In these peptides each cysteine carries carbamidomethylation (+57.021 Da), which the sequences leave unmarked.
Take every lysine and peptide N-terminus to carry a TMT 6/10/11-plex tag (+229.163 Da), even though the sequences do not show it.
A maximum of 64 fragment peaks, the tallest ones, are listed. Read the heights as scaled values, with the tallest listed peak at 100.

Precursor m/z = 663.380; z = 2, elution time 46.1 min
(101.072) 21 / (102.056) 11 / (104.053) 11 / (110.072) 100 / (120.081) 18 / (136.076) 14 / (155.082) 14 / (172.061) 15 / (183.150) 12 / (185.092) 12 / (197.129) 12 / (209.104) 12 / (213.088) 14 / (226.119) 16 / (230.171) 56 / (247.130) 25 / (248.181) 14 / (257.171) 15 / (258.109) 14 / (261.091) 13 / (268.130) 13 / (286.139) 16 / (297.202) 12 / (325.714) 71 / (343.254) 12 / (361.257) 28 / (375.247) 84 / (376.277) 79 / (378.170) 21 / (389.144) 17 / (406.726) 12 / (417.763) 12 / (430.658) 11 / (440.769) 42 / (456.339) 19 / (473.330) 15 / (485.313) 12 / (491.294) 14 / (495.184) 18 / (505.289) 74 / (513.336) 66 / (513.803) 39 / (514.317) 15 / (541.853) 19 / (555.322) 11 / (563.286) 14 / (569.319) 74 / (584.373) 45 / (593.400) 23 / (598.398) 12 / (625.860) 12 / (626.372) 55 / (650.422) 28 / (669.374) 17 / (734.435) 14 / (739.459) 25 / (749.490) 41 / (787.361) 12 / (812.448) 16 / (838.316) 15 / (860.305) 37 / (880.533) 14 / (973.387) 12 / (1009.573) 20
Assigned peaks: b1 343.254 | b2 456.339 | b3 593.400 | b4 650.422 | b5 749.490 | b5²⁺ 375.247 | b6 880.533 | b6²⁺ 440.769 | b7 1009.573 | b7²⁺ 505.289 | b8²⁺ 569.319 | b9²⁺ 625.860 | Q immonium 101.072 | E immonium 102.056 | M immonium 104.053 | H immonium 110.072 | whole tag 230.171
Best candidate: LLHGVMEQLG
Assignment confidence: confident, 99%
Modified residues: only the fixed ones
Intensity explained: 39%
Cleavages seen: 9 of 9
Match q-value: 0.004
Protein: Neuroendocrine protein 7B2 (Scg5, P27682)
Location: 41-50
Observed mass: 1324.745 Da
Specificity: one end was not made by the enzyme
Order taken from the database: none

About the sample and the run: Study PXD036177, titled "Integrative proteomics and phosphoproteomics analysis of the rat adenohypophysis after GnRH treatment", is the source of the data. Species: Rattus norvegicus. Recorded for this sample: material: adenohypophysis; multiplexed conditions: negative control and GnRH (gonadorelin) treated. Cleaved with trypsin. Instrument: Q Exactive HF (fragmentation by HCD).